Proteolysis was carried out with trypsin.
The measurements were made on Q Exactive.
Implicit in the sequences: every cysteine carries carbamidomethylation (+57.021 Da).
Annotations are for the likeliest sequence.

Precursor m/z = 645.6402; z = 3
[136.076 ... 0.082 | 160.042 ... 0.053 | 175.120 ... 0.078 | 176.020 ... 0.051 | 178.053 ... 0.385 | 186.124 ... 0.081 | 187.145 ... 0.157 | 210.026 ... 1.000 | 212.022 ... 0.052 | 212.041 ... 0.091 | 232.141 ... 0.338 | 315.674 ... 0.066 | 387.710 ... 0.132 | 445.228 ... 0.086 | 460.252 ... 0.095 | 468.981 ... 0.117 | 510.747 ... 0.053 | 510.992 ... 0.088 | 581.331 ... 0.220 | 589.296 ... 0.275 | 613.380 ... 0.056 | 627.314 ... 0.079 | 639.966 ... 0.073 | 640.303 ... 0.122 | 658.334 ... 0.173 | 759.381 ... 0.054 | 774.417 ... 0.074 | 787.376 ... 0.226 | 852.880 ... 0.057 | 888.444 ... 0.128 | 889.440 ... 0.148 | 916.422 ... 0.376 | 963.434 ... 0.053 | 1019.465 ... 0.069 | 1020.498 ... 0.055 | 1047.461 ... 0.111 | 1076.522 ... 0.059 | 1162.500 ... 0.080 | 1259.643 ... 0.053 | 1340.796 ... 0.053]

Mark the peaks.
  175.12 y1
  232.14 y2
  460.25 y4
  589.30 y5
  774.42 y7
  387.71 y7++
  658.33 b6
  787.38 b7
  916.42 b8
  1047.46 b9
  759.38 a7
  1019.47 a9
  639.97 precursor-NH3+++
  640.30 precursor-NH3+++ isotope

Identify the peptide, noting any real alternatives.
AMRDAIEEMNGKELDGR (confidence 99%)